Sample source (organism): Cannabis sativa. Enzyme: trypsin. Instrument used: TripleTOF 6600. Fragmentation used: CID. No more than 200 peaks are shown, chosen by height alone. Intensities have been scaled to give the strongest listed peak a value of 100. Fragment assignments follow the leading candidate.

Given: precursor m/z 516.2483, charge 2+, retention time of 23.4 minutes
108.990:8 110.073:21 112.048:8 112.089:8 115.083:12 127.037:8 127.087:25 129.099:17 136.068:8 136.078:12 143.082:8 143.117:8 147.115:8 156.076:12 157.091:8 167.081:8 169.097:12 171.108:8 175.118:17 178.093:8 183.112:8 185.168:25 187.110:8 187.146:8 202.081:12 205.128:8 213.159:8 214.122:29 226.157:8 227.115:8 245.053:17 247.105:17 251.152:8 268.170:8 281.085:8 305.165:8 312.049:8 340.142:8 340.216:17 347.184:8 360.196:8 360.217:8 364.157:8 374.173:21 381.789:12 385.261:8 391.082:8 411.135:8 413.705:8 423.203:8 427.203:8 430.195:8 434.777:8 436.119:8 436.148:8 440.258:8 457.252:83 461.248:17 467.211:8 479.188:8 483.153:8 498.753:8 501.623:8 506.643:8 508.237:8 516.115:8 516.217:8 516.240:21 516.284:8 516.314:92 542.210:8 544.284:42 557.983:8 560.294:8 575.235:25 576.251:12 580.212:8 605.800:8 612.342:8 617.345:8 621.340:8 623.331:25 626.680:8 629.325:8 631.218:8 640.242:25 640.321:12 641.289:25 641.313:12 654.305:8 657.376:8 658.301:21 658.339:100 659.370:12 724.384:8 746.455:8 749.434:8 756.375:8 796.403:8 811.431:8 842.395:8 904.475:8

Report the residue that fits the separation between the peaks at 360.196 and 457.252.
The residue mass of proline (P) is 97.053, which matches the gap of 97.056.

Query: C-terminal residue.
The residue is arginine (R).

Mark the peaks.
175.118: y1+
360.196: y3+
457.252: y4+
544.284: y5+
658.339: y6+
374.173: b3+
575.235: b5+
640.321: y6-H2O+
641.289: y6-NH3+
247.105: a2+
112.089: R-NH3 immonium
136.078: Y immonium

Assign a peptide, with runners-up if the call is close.
[-17.0265]-QYVNSPNAR 90%